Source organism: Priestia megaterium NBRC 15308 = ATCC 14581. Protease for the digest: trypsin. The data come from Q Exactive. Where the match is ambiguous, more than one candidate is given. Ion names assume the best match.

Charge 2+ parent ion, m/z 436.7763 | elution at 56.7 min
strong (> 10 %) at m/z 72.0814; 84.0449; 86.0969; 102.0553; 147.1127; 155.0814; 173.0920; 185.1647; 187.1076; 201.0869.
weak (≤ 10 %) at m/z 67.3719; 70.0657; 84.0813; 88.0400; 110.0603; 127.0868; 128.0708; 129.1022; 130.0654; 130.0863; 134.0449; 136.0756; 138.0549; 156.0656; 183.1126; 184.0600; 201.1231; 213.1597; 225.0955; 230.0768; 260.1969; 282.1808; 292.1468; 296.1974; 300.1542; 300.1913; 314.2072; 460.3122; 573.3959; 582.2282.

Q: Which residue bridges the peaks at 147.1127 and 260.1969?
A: The gap equals 113.0842 and corresponds to leucine or isoleucine (L/I), which has a residue mass of 113.0841.

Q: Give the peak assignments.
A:
147.1127 y1 +K
260.1969 y2 +I
460.3122 y4 +SL
573.3959 y5 +L
201.0869 b2 +AE
300.1542 b3 +V
129.1022 y1-H2O
130.0863 y1-NH3
173.0920 a2
183.1126 internal-LS-H2O
185.1647 internal-VL-CO
201.1231 internal-LS
213.1597 internal-VL
282.1808 internal-VLS-H2O
296.1974 internal-LSL-H2O
300.1913 internal-VLS
314.2072 internal-LSL
72.0814 imm(V)
84.0449 imm(E-H2O)
84.0813 imm(K-NH3)
86.0969 imm(L/I)
102.0553 imm(E)

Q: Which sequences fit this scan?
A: AEVLSLIK
Certainty: 99%